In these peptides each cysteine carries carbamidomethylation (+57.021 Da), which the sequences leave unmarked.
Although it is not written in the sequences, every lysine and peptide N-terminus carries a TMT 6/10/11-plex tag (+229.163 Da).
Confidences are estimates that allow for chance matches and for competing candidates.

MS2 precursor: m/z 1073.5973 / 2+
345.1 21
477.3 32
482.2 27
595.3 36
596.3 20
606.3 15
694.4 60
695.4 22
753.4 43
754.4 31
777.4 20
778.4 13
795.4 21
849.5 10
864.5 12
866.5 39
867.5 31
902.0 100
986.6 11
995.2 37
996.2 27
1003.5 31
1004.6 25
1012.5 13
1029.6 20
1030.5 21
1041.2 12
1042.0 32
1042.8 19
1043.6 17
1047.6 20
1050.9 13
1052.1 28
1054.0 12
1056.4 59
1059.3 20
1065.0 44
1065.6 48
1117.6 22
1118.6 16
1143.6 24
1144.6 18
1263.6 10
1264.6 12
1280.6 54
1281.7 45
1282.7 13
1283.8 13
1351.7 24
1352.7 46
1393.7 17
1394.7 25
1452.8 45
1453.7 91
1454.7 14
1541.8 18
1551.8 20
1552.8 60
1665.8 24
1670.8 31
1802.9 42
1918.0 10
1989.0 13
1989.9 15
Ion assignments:
477.3: y2
606.3: y3
753.4: y4
1003.5: y6
1117.6: y7
1280.6: y8
1351.7: y9
1452.8: y10
1551.8: y11
902.0: y13^2
345.1: b1
482.2: b2
595.3: b3
694.4: b4
795.4: b5
1029.6: b7
1143.6: b8
1393.7: b10
777.4: b5-18
849.5: y5-17 or b6-17
866.5: y5 or b6
1263.6: b9-17 or y8-17
1065.0: precursor-18^2
695.4: b4+i
1004.6: y6+i
1118.6: y7+i
1144.6: b8+i
1281.7: y8+i
Candidate: DHLVTAYNHLFETK
Certainty: 0.99
Chemical formula: C93[13C]8H154N22[15N]2O27
Calculated mass: 2145.1624 Da
Explained intensity: 48%
Cleavages seen: 11 of 13
Source protein: Peptidyl-prolyl cis-trans isomerase FKBP3 (FKBP3, Q00688)
Observed mass: 2145.180 Da

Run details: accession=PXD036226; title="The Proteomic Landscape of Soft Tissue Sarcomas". The sample under study is from Homo sapiens. Recorded for this sample: material: formalin-fixed paraffin-embedded tumour tissue; clinical group: soft tissue sarcoma; mixed: 10 sarcoma patient samples plus pooled reference; fraction: high-pH fraction 05. The digesting enzyme was trypsin. Instrument = Orbitrap Fusion Lumos; fragmentation = CID. Fragment m/z values are accurate only to about 0.5.